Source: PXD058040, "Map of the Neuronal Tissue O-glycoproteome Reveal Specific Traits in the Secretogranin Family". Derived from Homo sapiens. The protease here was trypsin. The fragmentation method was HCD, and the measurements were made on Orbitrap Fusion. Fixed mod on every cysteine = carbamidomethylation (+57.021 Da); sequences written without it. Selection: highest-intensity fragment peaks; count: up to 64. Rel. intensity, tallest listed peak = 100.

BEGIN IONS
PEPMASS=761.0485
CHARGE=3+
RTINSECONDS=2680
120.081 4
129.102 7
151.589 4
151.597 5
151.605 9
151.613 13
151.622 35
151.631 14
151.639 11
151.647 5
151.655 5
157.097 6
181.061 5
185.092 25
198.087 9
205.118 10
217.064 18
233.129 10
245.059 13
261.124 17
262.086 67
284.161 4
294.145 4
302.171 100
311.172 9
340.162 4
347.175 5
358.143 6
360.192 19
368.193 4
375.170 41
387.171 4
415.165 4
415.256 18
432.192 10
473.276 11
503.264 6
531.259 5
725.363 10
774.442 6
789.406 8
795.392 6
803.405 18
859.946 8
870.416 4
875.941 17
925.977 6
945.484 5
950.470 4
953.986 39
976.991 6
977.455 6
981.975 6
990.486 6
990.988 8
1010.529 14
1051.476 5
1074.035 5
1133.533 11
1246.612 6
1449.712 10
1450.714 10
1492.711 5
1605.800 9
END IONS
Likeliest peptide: M(+15.99)NLGVGAYRDDNGKPYVLPSV
Posterior probability: 90%
Calculated monoisotopic mass: 2280.1209 Da
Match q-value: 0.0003
Taxon: Homo sapiens
Stretches of unproven order: M1-N2, G6-K14, P15-V17, S20-V21
Identified fragments: int(GV-CO) (129.10), int(GV) (157.10), int(PS) (185.09), b2-CH4SO (198.09), y2 (205.12), int(PY-CO) (233.13), b2-NH3 (245.06), int(PY) (261.12), b2 (262.09), y3-H2O (284.16), y3 (302.17), b3-CH4SO (311.17), a3 (347.18), b3-NH3 (358.14), int(PYV) (360.19), b4-CH4SO (368.19), b3 (375.17), b4-NH3 (415.17), y4 (415.26), b4 (432.19), int(PYVL) (473.28), a5 (503.26), b5 (531.26), y7 (774.44), y14-NH3(2+) (803.41), y16(2+) (875.94), y18(2+) (953.99), b18-NH3(2+) (981.98), b18(2+) (990.49), b18(2+) isotope (990.99), y19(2+) (1010.53), y14-NH3 (1605.80)